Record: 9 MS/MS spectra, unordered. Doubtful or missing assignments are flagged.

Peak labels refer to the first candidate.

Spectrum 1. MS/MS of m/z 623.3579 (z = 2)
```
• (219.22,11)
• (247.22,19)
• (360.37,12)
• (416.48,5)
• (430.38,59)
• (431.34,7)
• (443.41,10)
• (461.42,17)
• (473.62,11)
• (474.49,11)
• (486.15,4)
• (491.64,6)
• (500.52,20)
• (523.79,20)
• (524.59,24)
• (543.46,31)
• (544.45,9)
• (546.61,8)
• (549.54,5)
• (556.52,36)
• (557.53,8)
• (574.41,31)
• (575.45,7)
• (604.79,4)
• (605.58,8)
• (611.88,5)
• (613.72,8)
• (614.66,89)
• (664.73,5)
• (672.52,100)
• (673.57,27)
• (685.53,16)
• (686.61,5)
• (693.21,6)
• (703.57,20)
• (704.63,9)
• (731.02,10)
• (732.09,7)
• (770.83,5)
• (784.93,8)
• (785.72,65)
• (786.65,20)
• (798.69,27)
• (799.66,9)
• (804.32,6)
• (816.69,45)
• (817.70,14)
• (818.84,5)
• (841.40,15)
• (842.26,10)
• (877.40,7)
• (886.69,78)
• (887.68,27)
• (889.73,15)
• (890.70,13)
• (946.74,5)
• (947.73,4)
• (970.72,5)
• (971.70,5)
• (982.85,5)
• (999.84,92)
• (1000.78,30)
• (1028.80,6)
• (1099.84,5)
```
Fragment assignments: 430.38: y4, 543.46: y5, 672.52: y6, 785.72: y7, 886.69: y8, 999.84: y9, 500.52: y9^2, 247.22: b2, 360.37: b3, 461.42: b4, 574.41: b5, 703.57: b6, 816.69: b7, 1028.80: b9, 1099.84: b10, 443.41: b4-18, 556.52: b5-18, 685.53: b6-18, 798.69: b7-18, 219.22: a2, 614.66: precursor-18^2, 431.34: y4 13C, 544.45: y5 13C, 557.53: b5-18 13C, 575.45: b5 13C, 673.57: y6 13C, 686.61: b6-18 13C, 704.63: b6 13C, 786.65: y7 13C, 799.66: b7-18 13C, 817.70: b7 13C, 887.68: y8 13C, 1000.78: y9 13C
Likeliest peptide: VFLTIELPDAK (99%)
Chemical formula: C59H96N12O17
Mass error: -0.3 ppm
Neutral mass: 1244.701 Da
Stretches of unproven order: V1-F2, P8-D9

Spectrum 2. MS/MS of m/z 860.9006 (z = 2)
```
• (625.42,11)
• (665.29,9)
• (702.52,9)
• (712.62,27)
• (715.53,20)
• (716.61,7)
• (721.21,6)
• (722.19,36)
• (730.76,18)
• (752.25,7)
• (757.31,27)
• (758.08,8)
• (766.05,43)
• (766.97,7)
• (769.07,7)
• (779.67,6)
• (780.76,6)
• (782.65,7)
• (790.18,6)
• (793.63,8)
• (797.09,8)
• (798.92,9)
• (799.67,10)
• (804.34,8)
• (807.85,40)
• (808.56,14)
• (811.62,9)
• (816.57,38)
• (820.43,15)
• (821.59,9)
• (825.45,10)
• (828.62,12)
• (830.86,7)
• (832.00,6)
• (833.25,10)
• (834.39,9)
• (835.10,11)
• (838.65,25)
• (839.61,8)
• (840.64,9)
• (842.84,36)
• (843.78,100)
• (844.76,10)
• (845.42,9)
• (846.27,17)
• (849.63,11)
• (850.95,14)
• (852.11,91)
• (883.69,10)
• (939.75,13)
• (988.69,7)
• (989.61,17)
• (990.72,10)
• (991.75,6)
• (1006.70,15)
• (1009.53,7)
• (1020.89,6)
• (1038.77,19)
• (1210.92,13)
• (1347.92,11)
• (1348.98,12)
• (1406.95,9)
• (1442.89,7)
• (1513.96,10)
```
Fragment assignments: 715.53: y7, 883.69: y9, 1020.89: y10, 1406.95: y13, 797.09: y14^2, 838.65: b6, 1006.70: b8, 730.76: b12^2, 766.05: b13^2, 816.57: b14^2, 820.43: b6-18, 988.69: b8-18, 989.61: b8-17, 1442.89: b12-17, 1513.96: b13-17, 852.11: precursor-18^2, 716.61: y7 13C, 839.61: b6 13C, 990.72: b8-17 13C
Likeliest peptide: QWEEQHPAPENLATA (99%)
Chemical formula: C75H109N21O26
Mass error: +0.8 ppm
Organism: Selaginella moellendorffii
Neutral mass: 1719.787 Da
Stretches of unproven order: E3-Q5, P7-A8, P9-L12

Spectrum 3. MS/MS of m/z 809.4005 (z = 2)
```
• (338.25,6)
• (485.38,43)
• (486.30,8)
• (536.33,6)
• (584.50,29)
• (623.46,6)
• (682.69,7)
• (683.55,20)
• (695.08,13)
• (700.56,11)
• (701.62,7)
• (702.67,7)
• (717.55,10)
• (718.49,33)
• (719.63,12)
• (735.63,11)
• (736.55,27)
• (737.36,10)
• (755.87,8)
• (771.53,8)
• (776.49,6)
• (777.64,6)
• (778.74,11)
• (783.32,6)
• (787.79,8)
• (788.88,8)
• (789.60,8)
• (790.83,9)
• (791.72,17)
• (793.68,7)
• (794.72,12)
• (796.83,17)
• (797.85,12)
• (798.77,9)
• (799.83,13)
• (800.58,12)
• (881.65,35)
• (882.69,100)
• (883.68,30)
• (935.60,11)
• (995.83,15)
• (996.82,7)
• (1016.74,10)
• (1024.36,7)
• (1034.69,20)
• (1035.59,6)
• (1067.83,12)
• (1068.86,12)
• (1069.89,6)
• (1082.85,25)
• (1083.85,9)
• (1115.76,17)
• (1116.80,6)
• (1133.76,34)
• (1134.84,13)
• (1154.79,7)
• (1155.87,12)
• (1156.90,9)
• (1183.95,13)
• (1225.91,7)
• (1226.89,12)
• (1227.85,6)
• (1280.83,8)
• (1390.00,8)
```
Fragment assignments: 338.25: y2, 485.38: y3, 584.50: y4, 683.55: y5, 882.69: y7, 995.83: y8, 1082.85: y9, 1183.95: y10, 536.33: b5, 623.46: b6, 736.55: b7, 935.60: b9, 1034.69: b10, 1133.76: b11, 1280.83: b12, 793.68: y6-18, 718.49: b7-18, 789.60: b8-18, 1016.74: b10-18, 1115.76: b11-18, 486.30: y3 13C, 719.63: b7-18 13C, 737.36: b7 13C, 883.68: y7 13C, 996.82: y8 13C, 1035.59: b10 13C, 1083.85: y9 13C, 1134.84: b11 13C
Likeliest peptide: DFGDTSIAQVVFYR (99%)
Chemical formula: C74H108N18O23
Mass error: +1.8 ppm
Neutral mass: 1616.786 Da
Stretches of unproven order: D1-D4, A8-Q9, Y13-R14

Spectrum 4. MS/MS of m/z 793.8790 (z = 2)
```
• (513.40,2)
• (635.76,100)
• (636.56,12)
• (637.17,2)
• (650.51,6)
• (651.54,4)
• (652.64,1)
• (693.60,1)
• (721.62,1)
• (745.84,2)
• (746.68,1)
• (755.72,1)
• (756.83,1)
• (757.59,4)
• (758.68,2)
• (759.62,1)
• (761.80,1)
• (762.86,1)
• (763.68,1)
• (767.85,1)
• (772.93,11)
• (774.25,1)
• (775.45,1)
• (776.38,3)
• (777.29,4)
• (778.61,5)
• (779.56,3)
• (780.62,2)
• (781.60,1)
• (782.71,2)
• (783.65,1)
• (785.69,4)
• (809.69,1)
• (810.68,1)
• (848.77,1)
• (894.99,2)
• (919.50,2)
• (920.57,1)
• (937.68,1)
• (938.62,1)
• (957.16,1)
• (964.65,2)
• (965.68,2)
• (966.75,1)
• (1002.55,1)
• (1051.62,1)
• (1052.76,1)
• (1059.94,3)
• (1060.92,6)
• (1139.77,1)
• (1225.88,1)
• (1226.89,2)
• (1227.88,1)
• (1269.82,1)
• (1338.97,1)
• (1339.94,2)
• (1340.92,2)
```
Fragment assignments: 650.51: y6, 778.61: y8, 1339.94: b13, 779.56: y8 13C, 1340.92: b13 13C
Likeliest peptide: TM[Oxidation]ISSSWGAPSAFTK (90%)
Chemical formula: C70H107N17O23S
Mass error: -0.8 ppm
Neutral mass: 1585.743 Da
Stretches of unproven order: T1-W7, G8-A9, P10-F13, T14-K15

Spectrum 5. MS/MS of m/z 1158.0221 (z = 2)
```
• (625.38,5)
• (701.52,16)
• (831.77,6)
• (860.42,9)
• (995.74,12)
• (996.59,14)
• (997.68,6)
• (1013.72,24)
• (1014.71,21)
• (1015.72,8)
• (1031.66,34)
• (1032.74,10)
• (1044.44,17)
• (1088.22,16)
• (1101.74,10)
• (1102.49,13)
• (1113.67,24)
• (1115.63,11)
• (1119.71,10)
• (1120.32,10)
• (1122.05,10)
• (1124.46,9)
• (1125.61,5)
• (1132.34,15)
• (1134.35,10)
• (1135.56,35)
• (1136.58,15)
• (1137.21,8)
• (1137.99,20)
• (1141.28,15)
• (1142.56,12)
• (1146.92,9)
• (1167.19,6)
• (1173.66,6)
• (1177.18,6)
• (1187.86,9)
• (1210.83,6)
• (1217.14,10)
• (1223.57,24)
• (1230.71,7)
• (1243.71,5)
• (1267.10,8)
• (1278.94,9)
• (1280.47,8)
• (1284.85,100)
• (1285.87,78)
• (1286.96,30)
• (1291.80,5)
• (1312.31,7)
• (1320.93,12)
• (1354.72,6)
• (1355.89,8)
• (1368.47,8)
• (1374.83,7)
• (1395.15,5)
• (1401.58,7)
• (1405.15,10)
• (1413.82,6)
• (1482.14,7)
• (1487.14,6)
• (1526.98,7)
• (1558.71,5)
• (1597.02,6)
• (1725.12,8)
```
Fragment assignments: 701.52: y6, 1187.86: y10, 1284.85: y11, 1355.89: y12, 1526.98: y14, 1044.44: y20^2, 1031.66: b11, 1013.72: b11-18, 1032.74: b11 13C, 1285.87: y11 13C
Likeliest peptide: VESAEGTDNGAPPMEEPVETQK (90%)
Chemical formula: C95H151N25O40S
Mass error: +1.1 ppm
Neutral mass: 2314.030 Da
Stretches of unproven order: V1-E2, S3-D8, N9-G10, P13-E16, P17-K22

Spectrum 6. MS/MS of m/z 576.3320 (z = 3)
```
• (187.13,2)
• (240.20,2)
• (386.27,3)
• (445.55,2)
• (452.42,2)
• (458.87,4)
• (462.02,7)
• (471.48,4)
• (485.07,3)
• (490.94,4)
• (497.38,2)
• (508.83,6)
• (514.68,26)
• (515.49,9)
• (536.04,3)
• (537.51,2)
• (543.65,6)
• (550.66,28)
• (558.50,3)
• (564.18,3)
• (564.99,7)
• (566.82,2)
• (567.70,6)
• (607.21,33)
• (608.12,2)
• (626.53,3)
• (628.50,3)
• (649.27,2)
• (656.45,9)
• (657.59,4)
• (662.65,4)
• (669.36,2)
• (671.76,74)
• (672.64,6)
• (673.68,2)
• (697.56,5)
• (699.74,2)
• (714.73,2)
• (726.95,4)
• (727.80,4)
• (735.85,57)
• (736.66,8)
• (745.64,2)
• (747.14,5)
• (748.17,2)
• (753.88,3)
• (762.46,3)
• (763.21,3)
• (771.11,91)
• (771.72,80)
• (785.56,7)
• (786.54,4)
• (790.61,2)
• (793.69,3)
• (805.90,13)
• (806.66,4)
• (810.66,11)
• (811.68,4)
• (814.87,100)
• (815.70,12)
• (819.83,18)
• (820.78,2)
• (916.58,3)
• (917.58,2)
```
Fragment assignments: 671.76: y12^2, 735.85: y13^2, 771.11: y14^2, 814.87: y15^2, 187.13: b2, 386.27: b4, 810.66: y7-18, 514.68: y9^2 or y14^3, 550.66: y10^2 or b11^2, 607.21: y11^2 or b12^2, 805.90: y15-17^2 or y15-18^2, 811.68: y7-18 13C
Likeliest peptide: VSAQEIAEATVLALRR (99%)
Chemical formula: C74H131N23O24
Mass error: +0.3 ppm
Organism: Selaginella moellendorffii
Neutral mass: 1725.974 Da
Stretches of unproven order: E5-R16

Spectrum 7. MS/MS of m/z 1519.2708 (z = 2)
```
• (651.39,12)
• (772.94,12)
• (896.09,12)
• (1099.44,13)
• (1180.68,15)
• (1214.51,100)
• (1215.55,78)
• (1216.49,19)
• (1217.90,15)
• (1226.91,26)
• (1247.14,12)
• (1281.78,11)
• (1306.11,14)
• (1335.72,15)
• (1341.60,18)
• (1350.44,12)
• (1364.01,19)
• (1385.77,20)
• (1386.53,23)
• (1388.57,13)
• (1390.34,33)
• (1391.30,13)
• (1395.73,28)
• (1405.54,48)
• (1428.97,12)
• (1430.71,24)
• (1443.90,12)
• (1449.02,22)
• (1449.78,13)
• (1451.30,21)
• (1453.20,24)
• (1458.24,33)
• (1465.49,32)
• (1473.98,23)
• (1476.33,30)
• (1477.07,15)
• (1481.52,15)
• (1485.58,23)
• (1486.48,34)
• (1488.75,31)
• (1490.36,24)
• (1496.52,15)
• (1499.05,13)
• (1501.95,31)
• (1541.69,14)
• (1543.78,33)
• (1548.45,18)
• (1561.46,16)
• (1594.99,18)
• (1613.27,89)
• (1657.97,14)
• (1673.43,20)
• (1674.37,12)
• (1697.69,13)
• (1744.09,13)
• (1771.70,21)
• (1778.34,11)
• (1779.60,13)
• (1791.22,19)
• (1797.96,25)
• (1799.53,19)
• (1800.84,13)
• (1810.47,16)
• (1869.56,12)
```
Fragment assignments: 651.39: y5, 1477.07: y13, 1405.54: y25^2, 1543.78: b14-18
Likeliest peptide: NNPQLSYDETVQTAISALQSILLEDFK (60%) / MAVEFESVDGGNGISLAVRIYRPAEEAR picked at isotope +1 (10%)
Another sequence also explains some of the peaks.
Neutral mass: 3036.527 Da

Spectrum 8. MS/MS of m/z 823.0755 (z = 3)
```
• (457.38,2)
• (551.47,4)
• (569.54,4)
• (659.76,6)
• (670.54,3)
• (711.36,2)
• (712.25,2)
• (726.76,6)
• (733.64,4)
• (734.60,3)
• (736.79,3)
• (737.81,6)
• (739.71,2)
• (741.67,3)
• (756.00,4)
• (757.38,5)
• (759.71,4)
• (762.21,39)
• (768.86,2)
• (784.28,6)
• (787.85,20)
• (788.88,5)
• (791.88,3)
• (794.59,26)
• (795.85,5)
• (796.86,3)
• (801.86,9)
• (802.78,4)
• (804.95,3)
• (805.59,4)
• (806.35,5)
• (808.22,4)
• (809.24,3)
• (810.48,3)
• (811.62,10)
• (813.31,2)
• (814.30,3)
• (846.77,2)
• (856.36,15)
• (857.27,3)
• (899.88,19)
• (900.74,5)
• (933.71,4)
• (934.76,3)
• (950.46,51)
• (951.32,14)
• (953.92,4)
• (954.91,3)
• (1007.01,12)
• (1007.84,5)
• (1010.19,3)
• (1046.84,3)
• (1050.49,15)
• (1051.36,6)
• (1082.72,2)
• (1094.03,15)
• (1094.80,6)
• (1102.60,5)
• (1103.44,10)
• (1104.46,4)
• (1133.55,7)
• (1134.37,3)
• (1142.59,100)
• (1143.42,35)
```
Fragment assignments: 457.38: y4, 856.36: y16^2, 899.88: y17^2, 950.46: y18^2, 1050.49: y20^2, 1094.03: y21^2, 757.38: b8, 814.30: b9, 811.62: b17^2
Likeliest peptide: SPPSSITSGSDGGYQLSLFEGKPR (99%)
Chemical formula: C107H167N29O38
Mass error: +0.8 ppm
Neutral mass: 2466.205 Da
Stretches of unproven order: S1-P3, S5-I6, S10-S17, L18-E20, G21-R24

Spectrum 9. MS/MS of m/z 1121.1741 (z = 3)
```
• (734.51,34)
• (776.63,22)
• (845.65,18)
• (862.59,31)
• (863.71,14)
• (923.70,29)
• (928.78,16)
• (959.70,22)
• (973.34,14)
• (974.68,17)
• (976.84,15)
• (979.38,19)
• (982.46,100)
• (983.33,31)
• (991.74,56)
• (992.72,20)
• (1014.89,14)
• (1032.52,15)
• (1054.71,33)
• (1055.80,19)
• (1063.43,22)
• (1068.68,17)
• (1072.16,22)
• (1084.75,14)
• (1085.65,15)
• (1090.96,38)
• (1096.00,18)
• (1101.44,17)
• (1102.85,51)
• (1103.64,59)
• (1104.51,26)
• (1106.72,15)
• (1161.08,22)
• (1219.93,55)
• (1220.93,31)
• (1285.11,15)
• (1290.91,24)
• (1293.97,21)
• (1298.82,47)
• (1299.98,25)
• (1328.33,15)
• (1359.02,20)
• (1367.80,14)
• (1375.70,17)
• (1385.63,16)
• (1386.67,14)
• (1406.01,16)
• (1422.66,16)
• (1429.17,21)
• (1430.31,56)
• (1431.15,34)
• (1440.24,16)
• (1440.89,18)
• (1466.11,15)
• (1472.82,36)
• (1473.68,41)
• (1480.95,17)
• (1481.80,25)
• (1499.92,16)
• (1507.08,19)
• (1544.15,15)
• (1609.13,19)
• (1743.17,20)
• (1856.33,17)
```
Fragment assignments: 734.51: y6, 862.59: y7, 991.74: y8, 1219.93: y10, 1290.91: y11, 1293.97: y22^2, 776.63: b7, 923.70: b8, 1054.71: b9, 1298.82: b11, 928.78: b16^2, 979.38: b17^2, 1072.16: b19^2, 1544.15: b27^2, 845.65: y7-17, 974.68: y8-17, 1367.80: b12-18, 1063.43: b19-18^2, 863.71: y7 13C, 992.72: y8 13C, 1055.80: b9 13C, 1220.93: y10 13C, 1299.98: b11 13C
Likeliest peptide: EAALVEYFMDESLDELTDAVEEQSEELEK (90%)
Chemical formula: C144H221N31O59S
Mass error: +1.1 ppm
Neutral mass: 3360.500 Da
Stretches of unproven order: E1-Y7, D10-E11, S12-L16, V20-E21, S24-L27, E28-K29

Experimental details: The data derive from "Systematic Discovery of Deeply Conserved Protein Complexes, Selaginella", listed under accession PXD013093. The analysed material came from Selaginella moellendorffii. Cleaved with trypsin. Spectrometer: Orbitrap Fusion Lumos. Fragment masses are of low resolution, good to about 0.5 m/z.